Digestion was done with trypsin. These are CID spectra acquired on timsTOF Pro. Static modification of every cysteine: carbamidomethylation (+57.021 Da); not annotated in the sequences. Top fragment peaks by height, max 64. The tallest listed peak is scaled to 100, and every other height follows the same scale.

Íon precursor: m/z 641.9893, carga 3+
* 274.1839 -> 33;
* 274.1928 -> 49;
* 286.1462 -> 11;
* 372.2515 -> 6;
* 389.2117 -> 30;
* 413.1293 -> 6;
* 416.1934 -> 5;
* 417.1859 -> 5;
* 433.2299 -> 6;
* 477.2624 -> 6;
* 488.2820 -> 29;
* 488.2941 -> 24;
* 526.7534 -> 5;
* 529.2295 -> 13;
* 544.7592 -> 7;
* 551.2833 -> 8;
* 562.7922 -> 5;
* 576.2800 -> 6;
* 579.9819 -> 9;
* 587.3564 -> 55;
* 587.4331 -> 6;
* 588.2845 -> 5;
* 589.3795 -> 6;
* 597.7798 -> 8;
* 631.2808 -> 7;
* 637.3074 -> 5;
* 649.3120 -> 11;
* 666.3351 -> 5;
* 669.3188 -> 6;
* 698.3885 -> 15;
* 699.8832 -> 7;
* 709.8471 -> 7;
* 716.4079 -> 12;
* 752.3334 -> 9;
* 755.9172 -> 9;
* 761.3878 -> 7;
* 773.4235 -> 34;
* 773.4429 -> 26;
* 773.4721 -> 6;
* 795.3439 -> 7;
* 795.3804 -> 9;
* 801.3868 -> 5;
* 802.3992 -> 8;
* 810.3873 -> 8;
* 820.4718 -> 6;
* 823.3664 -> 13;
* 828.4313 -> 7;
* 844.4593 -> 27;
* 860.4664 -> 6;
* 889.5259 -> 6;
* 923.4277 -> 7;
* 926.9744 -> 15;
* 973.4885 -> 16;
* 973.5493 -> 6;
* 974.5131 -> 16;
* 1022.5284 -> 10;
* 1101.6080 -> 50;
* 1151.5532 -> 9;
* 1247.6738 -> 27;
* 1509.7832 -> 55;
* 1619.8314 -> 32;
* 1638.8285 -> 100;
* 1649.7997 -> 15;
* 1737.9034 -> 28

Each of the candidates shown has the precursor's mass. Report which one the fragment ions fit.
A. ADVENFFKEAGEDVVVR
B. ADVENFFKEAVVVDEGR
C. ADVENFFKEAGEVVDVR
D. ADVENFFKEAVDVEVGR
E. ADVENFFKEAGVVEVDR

Option C.

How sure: 0.99
Ions assigned:
m/z 274.1839: y2
m/z 389.2117: y3
m/z 488.2820: y4
m/z 587.3564: y5
m/z 716.4079: y6
m/z 773.4235: y7
m/z 844.4593: y8
m/z 973.4885: y9
m/z 1101.6080: y10
m/z 1509.7832: y13
m/z 1638.8285: y14
m/z 1737.9034: y15
m/z 926.9744: y16++
m/z 286.1462: b3
m/z 529.2295: b5
m/z 823.3664: b7
m/z 1151.5532: b10
m/z 576.2800: b10++
m/z 669.3188: b12++
m/z 698.3885: y6-H2O
m/z 709.8471: b13-H2O++